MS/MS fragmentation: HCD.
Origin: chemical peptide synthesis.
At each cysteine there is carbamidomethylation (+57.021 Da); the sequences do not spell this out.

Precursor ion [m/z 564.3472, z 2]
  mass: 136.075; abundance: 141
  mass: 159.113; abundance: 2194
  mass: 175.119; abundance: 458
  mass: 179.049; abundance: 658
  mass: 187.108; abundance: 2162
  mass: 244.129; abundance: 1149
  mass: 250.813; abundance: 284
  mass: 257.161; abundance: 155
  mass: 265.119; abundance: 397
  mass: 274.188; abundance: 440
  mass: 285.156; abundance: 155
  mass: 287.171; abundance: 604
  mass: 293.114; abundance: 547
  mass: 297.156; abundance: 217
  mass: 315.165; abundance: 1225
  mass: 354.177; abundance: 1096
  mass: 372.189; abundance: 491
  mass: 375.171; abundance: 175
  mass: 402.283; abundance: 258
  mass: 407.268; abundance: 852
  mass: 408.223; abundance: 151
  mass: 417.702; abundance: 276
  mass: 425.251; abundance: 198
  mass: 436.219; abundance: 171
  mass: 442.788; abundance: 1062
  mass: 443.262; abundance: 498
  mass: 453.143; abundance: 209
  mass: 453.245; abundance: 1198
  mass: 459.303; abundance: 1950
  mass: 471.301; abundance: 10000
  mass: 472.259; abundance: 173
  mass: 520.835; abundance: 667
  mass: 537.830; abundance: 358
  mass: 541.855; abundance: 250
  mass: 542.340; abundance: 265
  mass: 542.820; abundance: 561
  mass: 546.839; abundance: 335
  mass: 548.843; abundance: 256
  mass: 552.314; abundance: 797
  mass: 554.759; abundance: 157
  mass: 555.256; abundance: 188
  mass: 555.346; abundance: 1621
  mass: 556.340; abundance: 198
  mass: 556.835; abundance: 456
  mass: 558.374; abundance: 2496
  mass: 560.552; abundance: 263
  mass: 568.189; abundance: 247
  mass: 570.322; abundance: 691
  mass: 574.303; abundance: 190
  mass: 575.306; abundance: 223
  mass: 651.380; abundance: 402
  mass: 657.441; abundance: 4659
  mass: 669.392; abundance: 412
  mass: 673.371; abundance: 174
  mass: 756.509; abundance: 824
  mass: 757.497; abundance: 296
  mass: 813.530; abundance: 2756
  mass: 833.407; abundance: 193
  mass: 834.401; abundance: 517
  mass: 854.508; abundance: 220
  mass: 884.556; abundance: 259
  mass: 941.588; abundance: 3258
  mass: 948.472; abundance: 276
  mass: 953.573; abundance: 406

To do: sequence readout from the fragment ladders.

The 2+ precursor ion, m/z 564.3472, has neutral mass 1126.680 Da.

y series (read from the C-terminus; start 19.018, water plus a proton):
y1 175.119: +156.101 = R
y2 274.188: +99.069 = V
y3 402.283: +128.095 = K
y4 459.303: +57.020 = G
y5 558.374: +99.071 = V
y6 657.441: +99.067 = V
y7 756.509: +99.068 = V
y8 813.530: +57.021 = G
y9 884.556: +71.026 = A
y10 941.588: +57.032 = G
Interval from the last y ion to the full peptide (MH+): 186.10 = a gap that may be W, or S + V (this step gives no order)

b-ion series, N-terminus onward, starting at 1.007 (a proton):
b2 187.108: +186.101 = a gap that may be S + V (this step gives no order)
b3 244.129: +57.021 = G
b4 315.165: +71.036 = A
b5 372.189: +57.024 = G
b7 570.322: +198.133 = tentatively V + V
b8 669.392: +99.070 = V
b10 854.508: +185.116 = a gap that may be G + K (this step gives no order)
b11 953.573: +99.065 = V
How far from the last b ion to MH+ minus water? 156.10 = R

Reading, N- to C-terminus: <186.101>GAGVVVGKVR (unresolved stretches are given as masses).

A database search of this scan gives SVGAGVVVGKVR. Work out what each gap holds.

186.101: SV, 186.100 by calculation
Total: 1126.682 Da calculated, 1126.680 Da from the precursor.

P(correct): 99%
Peak assignments:
a2	159.11
y1	175.12
b2	187.11
b3	244.13
y2-NH3	257.16
y2	274.19
internal VGAG	285.16
a4	287.17
b4-H2O	297.16
b4	315.17
b5-H2O	354.18
b5	372.19
y3	402.28
y8 2+	407.27
y9 2+	442.79
b6-H2O	453.25
y4	459.30
y10 2+	471.30
y11 2+	520.84
b7-H2O	552.31
p-H2O 2+	555.35
y5	558.37
b7	570.32
b8-H2O	651.38
y6	657.44
b8	669.39
y7	756.51
y8	813.53
b10	854.51
y9	884.56
y10	941.59
b11	953.57